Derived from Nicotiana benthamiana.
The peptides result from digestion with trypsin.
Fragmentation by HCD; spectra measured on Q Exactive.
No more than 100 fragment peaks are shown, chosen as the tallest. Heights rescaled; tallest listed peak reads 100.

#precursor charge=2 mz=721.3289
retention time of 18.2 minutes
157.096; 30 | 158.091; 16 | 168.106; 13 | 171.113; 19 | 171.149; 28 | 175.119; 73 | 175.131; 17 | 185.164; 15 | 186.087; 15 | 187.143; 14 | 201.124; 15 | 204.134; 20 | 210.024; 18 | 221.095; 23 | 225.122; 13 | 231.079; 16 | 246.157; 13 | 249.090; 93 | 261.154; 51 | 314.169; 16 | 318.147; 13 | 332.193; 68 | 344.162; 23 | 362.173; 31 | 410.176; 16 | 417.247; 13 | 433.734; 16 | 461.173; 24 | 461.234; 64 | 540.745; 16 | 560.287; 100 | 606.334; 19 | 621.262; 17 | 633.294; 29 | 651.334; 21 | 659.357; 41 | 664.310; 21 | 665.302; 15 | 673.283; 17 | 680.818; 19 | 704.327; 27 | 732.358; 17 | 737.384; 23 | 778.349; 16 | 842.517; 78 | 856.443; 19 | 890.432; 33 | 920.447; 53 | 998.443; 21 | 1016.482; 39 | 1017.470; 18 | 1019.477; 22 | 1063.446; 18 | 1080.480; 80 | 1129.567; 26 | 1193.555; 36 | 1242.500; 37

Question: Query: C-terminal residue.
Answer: K (lysine).

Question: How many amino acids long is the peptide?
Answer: A total of 13 residues.

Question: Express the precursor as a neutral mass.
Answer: The value is 1440.643 Da, the product of (m/z − 1.00728) and 2.

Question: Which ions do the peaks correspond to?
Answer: 186.087: internal-AGG, 204.134: y2, 221.095: a2, 231.079: b2-18, 249.090: b2, 261.154: y3, 332.193: y4, 344.162: b3-18, 362.173: b3, 461.234: y5, 540.745: y10^2+, 920.447: y9, 1016.482: y10-64, 1063.446: y10-17, 1080.480: y10, 1129.567: y11-64, 1193.555: y11

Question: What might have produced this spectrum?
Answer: M[+15.9949]TLC[+57.0215]NM[+15.9949]VVEAGGK, 99%

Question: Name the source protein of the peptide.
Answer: 3-isopropylmalate dehydratase large subunit-like (LOC104250131, A0A1U7Z286, Nicotiana sylvestris), residues 287 to 299; it is shared, with other genes numbering 4.

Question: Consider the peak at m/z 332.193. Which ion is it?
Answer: m/z 332.193: y4, the last 4 residues (AGGK), charge 1+.

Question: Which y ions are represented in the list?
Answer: y2, y3, y4, y5, y9, y10 and y11.

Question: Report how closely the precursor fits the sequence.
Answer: The mass error is +1.5 ppm, as the calculated m/z is 721.3278.